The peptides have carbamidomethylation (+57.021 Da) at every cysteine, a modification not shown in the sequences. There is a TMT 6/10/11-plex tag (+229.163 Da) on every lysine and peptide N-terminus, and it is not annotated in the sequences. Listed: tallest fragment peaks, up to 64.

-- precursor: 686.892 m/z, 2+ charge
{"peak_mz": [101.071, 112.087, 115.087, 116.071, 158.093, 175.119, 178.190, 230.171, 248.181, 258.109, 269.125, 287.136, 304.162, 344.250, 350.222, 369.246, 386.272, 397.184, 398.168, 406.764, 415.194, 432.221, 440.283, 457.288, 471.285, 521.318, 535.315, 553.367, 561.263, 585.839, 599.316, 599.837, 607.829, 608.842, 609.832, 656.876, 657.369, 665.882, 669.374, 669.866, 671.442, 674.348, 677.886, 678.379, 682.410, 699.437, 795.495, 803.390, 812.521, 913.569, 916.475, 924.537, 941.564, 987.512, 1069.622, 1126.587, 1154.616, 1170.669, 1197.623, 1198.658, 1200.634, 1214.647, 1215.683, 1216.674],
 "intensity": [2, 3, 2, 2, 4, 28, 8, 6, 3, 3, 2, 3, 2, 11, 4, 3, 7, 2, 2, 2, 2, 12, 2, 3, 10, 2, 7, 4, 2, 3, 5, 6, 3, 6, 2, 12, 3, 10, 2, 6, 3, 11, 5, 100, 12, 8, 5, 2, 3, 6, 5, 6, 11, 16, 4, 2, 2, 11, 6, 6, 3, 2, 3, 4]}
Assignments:
175.119: y1 +R
304.162: y2 +E
432.221: y3 +Q
561.263: y4 +E
674.348: y5 +L
803.390: y6 +E
916.475: y7 +L
987.512: y8 +A
386.272: b1 +R
699.437: b4 +ALE
350.222: b4²⁺
812.521: b5 +L
406.764: b5²⁺
941.564: b6 +E
471.285: b6²⁺
1069.622: b7 +Q
535.315: b7²⁺
1198.658: b8 +E
599.837: b8²⁺
158.093: y1-NH3
287.136: y2-NH3
415.194: y3-NH3
440.283: b2-NH3
553.367: b3-NH3
682.410: b4-NH3
795.495: b5-NH3
924.537: b6-NH3
671.442: a4
913.569: a6
1170.669: a8
677.886: precursor-H2O²⁺
678.379: precursor-NH3²⁺
258.109: EQ internal
101.071: immonium Q
112.087: immonium R-NH3
230.171: tag ion
Plausible peptides:
#1 RALELEQER [almost certain]
Modified residues: only the fixed ones
Theoretical neutral mass: 1371.7673 Da
From protein: Moesin (MSN, P26038)
Position in protein: 371-379
Organism: Homo sapiens
Precursor neutral mass: 1371.769 Da
Order not shown by the fragments: none

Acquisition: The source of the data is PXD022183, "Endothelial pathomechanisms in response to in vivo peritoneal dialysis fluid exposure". In terms of species, the sample is from Homo sapiens. Protease: trypsin. The instrument in this experiment was Q Exactive; ions were fragmented by HCD.